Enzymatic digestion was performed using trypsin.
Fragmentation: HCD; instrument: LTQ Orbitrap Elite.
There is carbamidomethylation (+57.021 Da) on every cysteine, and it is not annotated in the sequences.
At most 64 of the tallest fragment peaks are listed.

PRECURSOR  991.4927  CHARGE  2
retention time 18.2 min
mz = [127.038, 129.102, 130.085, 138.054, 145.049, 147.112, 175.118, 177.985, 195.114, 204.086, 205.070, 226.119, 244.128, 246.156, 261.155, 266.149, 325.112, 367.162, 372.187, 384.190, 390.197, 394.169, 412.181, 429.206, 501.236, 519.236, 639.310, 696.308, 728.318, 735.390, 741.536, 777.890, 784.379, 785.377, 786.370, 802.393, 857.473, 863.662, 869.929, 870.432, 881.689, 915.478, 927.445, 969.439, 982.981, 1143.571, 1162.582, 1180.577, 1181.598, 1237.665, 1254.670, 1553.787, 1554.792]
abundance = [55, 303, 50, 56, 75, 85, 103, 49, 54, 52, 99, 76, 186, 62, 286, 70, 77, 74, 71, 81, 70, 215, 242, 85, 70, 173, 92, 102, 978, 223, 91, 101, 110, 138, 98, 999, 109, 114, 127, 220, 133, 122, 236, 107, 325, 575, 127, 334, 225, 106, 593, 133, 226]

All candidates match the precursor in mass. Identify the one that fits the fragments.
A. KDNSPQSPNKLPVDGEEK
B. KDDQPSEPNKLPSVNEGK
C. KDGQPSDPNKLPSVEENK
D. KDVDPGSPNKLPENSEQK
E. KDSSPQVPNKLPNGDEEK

Result: C, KDGQPSDPNKLPSVEENK.

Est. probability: 99%
Assigned peaks: 147.112 (y(1)+ +K); 261.155 (y(2)+ +N); 390.197 (y(3)+ +E); 519.236 (y(4)+ +E); 802.393 (y(7)+ +PSV); 915.478 (y(8)+ +L); 1254.670 (y(11)+ +PNK); 1553.787 (y(14)+ +PSD); 869.929 (y(16)++ +GQ); 927.445 (y(17)++ +D); 244.128 (b(2)+ +KD); 429.206 (b(4)+ +GQ); 728.318 (b(7)+ +PSD); 1180.577 (b(11)+); 129.102 (y(1)-H2O+); 130.085 (y(1)-NH3+); 372.187 (y(3)-H2O+); 501.236 (y(4)-H2O+); 784.379 (y(7)-H2O+); 226.119 (b(2)-H2O+); 412.181 (b(4)-NH3+); 1162.582 (b(11)-H2O+); 982.981 (precursor-NH3++); 639.310 (internal PSDPNK); 870.432 (y(16)++ isotope); 1554.792 (y(14)+ isotope)